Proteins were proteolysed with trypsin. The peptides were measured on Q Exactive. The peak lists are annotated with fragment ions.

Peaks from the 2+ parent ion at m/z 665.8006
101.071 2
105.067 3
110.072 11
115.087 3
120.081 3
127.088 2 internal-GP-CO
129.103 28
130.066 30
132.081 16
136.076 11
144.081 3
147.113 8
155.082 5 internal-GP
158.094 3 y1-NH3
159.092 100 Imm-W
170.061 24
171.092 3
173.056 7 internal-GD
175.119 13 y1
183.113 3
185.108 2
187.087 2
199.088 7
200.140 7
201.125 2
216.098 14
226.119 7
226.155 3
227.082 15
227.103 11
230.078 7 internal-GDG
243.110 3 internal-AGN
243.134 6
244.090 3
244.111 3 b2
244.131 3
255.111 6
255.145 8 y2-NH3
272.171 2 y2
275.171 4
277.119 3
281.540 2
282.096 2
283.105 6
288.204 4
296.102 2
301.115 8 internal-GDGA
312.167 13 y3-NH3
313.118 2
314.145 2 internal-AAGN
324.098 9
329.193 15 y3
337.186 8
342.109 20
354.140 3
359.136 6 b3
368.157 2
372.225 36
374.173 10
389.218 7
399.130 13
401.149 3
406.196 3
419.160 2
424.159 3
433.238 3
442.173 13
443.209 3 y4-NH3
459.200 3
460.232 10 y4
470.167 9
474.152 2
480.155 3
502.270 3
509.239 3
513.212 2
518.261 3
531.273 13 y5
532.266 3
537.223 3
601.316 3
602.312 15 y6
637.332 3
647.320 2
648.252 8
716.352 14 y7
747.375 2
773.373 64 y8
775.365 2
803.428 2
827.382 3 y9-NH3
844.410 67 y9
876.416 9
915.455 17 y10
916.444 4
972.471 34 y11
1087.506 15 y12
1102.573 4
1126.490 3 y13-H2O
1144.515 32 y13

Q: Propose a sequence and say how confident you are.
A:
1. WGDGAAGNAAMGPR	99%

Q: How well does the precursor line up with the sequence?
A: The computed m/z is 665.8015; the error is therefore -1.3 ppm.